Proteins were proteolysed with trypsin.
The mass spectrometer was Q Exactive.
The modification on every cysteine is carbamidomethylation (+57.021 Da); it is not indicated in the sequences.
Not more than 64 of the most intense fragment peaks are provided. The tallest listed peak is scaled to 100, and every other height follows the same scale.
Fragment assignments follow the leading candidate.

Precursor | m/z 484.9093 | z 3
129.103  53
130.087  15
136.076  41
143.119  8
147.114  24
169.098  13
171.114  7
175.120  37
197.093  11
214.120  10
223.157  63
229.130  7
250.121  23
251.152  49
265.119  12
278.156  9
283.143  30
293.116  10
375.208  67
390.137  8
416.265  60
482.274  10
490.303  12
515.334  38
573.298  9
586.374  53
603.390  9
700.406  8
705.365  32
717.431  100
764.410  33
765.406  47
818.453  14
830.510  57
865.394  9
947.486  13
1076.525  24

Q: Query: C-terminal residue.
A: Lysine [K].

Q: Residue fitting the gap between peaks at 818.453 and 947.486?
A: The residue mass of glutamate (E) is 129.043, which matches the gap of 129.033.

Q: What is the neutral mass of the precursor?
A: Mass (neutral) 1451.706 Da, computed as (m/z − 1.00728) × 3.

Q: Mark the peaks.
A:
y1 +K	147.114
y2 +M	278.156
y3 +P	375.208
y6 +SKD	705.365
y7 +I	818.453
y8 +E	947.486
y9 +E	1076.525
b2 +VN	214.120
y1-H2O	129.103
y1-NH3	130.087
b2-NH3	197.093
Imm-Y	136.076

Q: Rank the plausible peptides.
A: {"VNYEEISKDPMK": 0.99}